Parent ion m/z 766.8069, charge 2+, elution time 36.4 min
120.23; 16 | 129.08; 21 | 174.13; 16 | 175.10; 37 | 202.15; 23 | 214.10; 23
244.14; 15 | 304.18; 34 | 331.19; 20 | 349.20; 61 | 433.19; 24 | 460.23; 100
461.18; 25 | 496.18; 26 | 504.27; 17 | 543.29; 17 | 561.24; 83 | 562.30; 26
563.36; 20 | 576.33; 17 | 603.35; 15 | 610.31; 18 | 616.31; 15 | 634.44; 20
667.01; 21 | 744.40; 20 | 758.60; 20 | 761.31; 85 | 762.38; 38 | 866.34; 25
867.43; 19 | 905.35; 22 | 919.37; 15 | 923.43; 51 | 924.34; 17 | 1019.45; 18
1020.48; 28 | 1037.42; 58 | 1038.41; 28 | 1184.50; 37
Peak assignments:
175.10,y1
304.18,y2
433.19,y3
504.27,y4
561.24,y5
866.34,y7
923.43,y8
1037.42,y9
1184.50,y10
202.15,b2
349.20,b3
496.18,b4
610.31,b5
543.29,y5-H2O
905.35,y8-H2O
1019.45,y9-H2O
1020.48,y9-NH3
331.19,b3-H2O
174.13,a2
120.23,imm F
562.30,y5 iso1
924.34,y8 iso1
1038.41,y9 iso1
First choice: NSFM[+15.9949]NGSW[+31.9898]GAEER, fairly high, 90%
Modifications: oxidation on M4 and dioxidation on W8; Calculated monoisotopic mass: 1531.5998 Da; Intensity explained: 59%; Protein: Galectin-4 (Lgals4, Q8K419); Position in protein: 252-264; Neutral mass: 1531.599 Da

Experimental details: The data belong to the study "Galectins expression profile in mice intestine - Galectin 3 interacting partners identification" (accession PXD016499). Sample source (organism): Mus musculus. Protein cleavage by trypsin. Fragmentation was done with HCD. Fragment masses are of low resolution, good to about 0.5 m/z.